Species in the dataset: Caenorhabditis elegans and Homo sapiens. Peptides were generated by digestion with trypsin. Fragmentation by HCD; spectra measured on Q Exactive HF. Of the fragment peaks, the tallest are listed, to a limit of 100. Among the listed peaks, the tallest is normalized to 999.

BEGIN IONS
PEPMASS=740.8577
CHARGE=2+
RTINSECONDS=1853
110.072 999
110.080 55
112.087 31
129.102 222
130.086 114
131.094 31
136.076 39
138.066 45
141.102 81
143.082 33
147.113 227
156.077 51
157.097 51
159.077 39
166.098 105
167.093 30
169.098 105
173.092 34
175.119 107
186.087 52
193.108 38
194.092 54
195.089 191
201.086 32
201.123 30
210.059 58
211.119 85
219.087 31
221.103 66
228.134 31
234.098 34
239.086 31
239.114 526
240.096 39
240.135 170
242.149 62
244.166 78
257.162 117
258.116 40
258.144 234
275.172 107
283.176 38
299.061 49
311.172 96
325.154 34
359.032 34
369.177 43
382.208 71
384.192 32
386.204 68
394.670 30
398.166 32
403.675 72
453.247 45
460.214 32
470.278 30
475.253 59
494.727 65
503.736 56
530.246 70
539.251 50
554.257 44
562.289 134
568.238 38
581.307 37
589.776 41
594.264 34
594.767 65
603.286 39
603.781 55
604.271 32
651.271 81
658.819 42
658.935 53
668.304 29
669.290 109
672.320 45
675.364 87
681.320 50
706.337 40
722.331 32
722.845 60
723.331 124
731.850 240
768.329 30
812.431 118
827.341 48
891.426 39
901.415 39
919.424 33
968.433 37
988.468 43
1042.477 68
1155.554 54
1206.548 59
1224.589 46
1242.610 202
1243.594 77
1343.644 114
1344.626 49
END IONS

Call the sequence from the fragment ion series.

The neutral mass is 1479.701 Da for the 2+ precursor at m/z 740.8577.

y ladder, starting at 19.018 for water plus a proton, read from the C-terminus:
y1 147.113: +128.095 = K
y2 275.172: +128.059 = Q
y4 475.253: +200.081 = a gap that fits A + E (order open)
y5 562.289: +87.036 = S
y6 675.364: +113.075 = L/I
y7 812.431: +137.067 = H
y9 1042.477: +230.046 = possibly D + D
y10 1155.554: +113.077 = L/I
y12 1343.644: +188.090 = a gap that fits S + T (order open)
The gap from the last y ion to the whole peptide (MH+) is 137.06, which corresponds to H

Series: b; read from: N-terminus; start: a proton (1.007):
b2 239.114: +238.107 = a gap that fits H + T (order open)
b? 554.257: +315.143 = a stretch of undetermined residues
b? 669.290: +115.033 = D
b? 919.424: +250.134 = a gap that fits H + L/I (order open)
b? 1206.548: +287.124 = a gap that fits M + R, or T + W (order open)
(MH+ - H2O) less the final b ion: 256.15 = a gap that fits K + Q (order open)

Joining the ladders at b 239.114 and y 1343.644: 101.04 = T
Joining the ladders at b 239.114 and y 1155.554: 87.05 = S
Joining the ladders at b 554.257 and y 1042.477: 115.02 = D

Putting the steps together: HTSLDDHLS[200.081 Da]QK. This is not a full sequence. Mass does not tell L from I, so L stands for either.

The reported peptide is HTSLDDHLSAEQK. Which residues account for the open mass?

Gap 200.081 -> AE (200.080)
The whole peptide comes to 1479.695 Da, against 1479.701 measured.

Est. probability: 99%
Assigned peaks: 147.113 y1 | 275.172 y2 | 475.253 y4 | 562.289 y5 | 675.364 y6 | 812.431 y7 | 1042.477 y9 | 1155.554 y10 | 1242.610 y11 | 1343.644 y12 | 672.320 y12++ | 239.114 b2 | 554.257 b5 | 669.290 b6 | 403.675 b7++ | 919.424 b8 | 460.214 b8++ | 503.736 b9++ | 539.251 b10++ | 1206.548 b11 | 603.781 b11++ | 129.102 y1-H2O | 130.086 y1-NH3 | 257.162 y2-H2O | 258.144 y2-NH3 | 386.204 y3-H2O | 1224.589 y11-H2O | 221.103 b2-H2O | 651.271 b6-H2O | 394.670 b7-H2O++ | 901.415 b8-H2O | 494.727 b9-H2O++ | 530.246 b10-H2O++ | 594.767 b11-H2O++ | 211.119 a2 | 731.850 p-H2O++ | 159.077 int. SA | 173.092 int. AE-CO | 201.086 int. AE | 201.123 int. SL | 110.072 imm H